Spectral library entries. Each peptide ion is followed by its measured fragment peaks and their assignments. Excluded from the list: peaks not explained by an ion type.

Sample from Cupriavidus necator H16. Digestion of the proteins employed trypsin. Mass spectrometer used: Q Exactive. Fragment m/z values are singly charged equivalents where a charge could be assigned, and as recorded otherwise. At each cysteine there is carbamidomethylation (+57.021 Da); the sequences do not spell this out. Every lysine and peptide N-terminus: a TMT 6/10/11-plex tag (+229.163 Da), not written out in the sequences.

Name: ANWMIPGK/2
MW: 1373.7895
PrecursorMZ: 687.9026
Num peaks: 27
104.054 2 immonium M
155.082 1 internal PG
159.092 3 immonium W
230.171 61 tag ion
273.136 2 internal NW-CO
273.213 12 a1
301.131 5 internal NW
301.208 20 b1
376.277 18 y1
387.256 5 a2
415.252 24 b2
432.171 4 internal NWM
433.299 6 y2
530.351 100 y3
573.335 18 a3
601.331 28 b3
643.435 15 y4
704.376 10 a4
715.346 3 b4-NH3
732.371 54 b4
774.474 8 y5
817.461 8 a5
828.423 2 b5-NH3
845.455 34 b5
960.553 3 y6
1074.598 3 y7
1374.799 90 parent
Confidence: very high

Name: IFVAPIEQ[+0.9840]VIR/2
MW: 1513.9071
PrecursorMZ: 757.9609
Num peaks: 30
102.056 8 immonium E
112.088 3 immonium R-NH3
120.082 17 immonium F
158.093 4 y1-NH3
175.120 32 y1
230.171 70 tag ion
268.167 4 internal VAP
271.177 6 y2-NH3
288.204 2 y2
315.261 22 a1
340.187 7 internal PIE
343.256 25 b1
358.163 1 internal EQ[+0.9840]V
370.247 2 y3-NH3
462.331 4 a2
469.231 7 internal PIEQ[+0.9840]
490.324 23 b2
516.315 10 y4
561.398 4 a3
568.299 4 internal PIEQ[+0.9840]V
589.392 17 b3
660.430 30 b4
838.469 2 y7-NH3
855.495 14 y7
870.569 3 b6
926.531 16 y8
1025.600 10 y9
1128.649 8 b8
1172.667 29 y10
1514.919 100 parent
Confidence: very high

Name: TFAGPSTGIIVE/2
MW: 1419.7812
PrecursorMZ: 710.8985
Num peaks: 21
102.056 7 immonium E
120.082 19 immonium F
148.062 18 y1
230.172 81 tag ion
246.110 11 internal STG
247.131 23 y2
331.220 9 b1
478.290 13 b2
521.332 3 a3
549.326 22 b3
606.348 54 b4
762.439 9 a6
772.422 12 b6-H2O
790.433 13 b6
873.470 11 b7-H2O
891.482 12 b7
930.493 33 b8-H2O
948.502 100 b8
1033.592 20 a9
1061.588 36 b9
1174.671 5 b10
Confidence: very high